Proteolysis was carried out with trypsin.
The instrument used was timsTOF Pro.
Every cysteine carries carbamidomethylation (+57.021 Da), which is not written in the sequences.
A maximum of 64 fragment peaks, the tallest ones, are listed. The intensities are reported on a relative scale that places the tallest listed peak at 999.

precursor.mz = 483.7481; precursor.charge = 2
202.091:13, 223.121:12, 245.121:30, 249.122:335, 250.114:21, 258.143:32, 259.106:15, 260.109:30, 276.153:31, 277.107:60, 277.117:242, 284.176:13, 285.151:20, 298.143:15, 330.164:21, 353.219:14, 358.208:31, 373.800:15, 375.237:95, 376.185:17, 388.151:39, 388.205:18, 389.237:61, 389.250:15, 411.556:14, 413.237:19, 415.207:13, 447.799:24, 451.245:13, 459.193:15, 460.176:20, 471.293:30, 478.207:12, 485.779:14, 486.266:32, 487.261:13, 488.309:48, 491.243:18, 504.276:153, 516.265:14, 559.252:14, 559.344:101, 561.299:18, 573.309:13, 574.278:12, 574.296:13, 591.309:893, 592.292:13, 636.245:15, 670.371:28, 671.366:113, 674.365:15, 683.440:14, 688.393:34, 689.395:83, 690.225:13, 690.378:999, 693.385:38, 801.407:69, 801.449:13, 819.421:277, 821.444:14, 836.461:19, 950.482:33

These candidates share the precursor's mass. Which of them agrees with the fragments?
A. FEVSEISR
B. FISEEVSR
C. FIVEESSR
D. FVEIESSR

The answer is A, FEVSEISR.

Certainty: near certain
Fragment ions:
y6 690.378
y5 591.309
a2 249.122
y7 819.421
b2 277.117
y4 504.276
y3 375.237
y7-H2O 801.407
y4-H2O 486.266
y3-NH3 358.208
y2-NH3 245.121
internal SEI 330.164
b3 376.185
b2-H2O 259.106
y5-NH3 574.278